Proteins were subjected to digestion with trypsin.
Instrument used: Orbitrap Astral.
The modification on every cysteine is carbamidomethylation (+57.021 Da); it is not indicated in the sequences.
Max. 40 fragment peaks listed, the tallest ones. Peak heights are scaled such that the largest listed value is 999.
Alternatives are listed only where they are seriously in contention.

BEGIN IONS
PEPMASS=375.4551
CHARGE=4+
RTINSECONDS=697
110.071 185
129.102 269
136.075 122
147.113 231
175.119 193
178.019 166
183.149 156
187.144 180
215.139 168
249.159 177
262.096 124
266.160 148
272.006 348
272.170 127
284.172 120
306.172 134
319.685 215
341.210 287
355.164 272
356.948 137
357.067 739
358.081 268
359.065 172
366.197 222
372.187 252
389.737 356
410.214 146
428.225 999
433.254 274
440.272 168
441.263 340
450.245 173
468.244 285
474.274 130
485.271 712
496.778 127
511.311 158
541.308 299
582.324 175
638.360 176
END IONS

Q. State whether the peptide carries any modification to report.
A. Yes, oxidation on M3.

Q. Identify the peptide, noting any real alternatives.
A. KVM[Oxidation]VCSPGLAHKR
Chance of being right: 0.99

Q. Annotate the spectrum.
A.
110.071  immonium H
175.119  y1
341.210  y6^2
389.737  y7^2
433.254  y8^2
440.272  y3
474.274  b4
511.311  y4
Probably mixed in: KENLPISGHK, charge 3, m/z 374.88; its peaks: y1 147.113, y2 284.172, b3 372.187, y4 428.225, b4 485.271, y5 541.308, b5 582.324, y6 638.360